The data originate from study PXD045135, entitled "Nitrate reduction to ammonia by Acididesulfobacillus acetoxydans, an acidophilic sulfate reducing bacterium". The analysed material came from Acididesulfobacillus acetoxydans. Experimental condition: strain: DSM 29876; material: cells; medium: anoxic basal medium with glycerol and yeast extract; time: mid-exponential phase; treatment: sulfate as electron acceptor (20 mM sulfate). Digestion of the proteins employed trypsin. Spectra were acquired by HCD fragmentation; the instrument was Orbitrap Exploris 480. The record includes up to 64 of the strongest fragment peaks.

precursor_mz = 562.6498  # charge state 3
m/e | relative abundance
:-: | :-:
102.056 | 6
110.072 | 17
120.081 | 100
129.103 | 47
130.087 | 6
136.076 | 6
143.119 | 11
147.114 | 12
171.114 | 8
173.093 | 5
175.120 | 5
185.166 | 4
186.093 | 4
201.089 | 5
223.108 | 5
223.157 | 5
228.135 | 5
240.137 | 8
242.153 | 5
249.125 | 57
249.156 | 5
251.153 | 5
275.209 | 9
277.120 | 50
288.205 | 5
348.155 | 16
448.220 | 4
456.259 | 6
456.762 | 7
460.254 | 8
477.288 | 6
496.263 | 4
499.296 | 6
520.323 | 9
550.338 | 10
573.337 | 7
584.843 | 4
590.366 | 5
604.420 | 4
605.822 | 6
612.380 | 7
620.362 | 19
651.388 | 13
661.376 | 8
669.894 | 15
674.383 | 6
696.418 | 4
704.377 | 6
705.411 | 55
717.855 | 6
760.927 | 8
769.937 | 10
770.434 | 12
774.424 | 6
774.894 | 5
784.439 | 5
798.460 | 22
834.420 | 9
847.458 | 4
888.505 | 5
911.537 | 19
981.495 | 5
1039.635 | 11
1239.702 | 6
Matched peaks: y1+ +K (147.11); y2+ +K (275.21); y5+ +GAF (550.34); y6+ +T (651.39); y7+ +F (798.46); y8+ +L (911.54); y9+ +K (1039.64); y9++ (520.32); y10++ +E (584.84); y11++ +A (620.36); y12++ +V (669.89); y13++ +A (705.41); y14++ +E (769.94); b2+ +FE (277.12); b3+ +A (348.16); y1-H2O+ (129.10); y1-NH3+ (130.09); y12-NH3++ (661.38); y13-H2O++ (696.42); y14-H2O++ (760.93); a2+ (249.13); int. AV-CO (143.12); int. AV (171.11); int. EA-CO (173.09); int. EA (201.09); int. AVA (242.15); immonium E (102.06); immonium F (120.08); y14++ 13C (770.43)
Proposed peptides:
1. FEAVAEKLFTGAFKK, 99%
Modifications: none; Precursor mass error: +5.2 ppm; Backbone bonds with an ion: 12 of 14; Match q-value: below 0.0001; Protein: FHA domain-containing protein (DEACI_0834, A0A8S0Y025); Taxon: Acididesulfobacillus acetoxydans; Observed mass: 1684.928 Da; Order taken from the database: G11-F13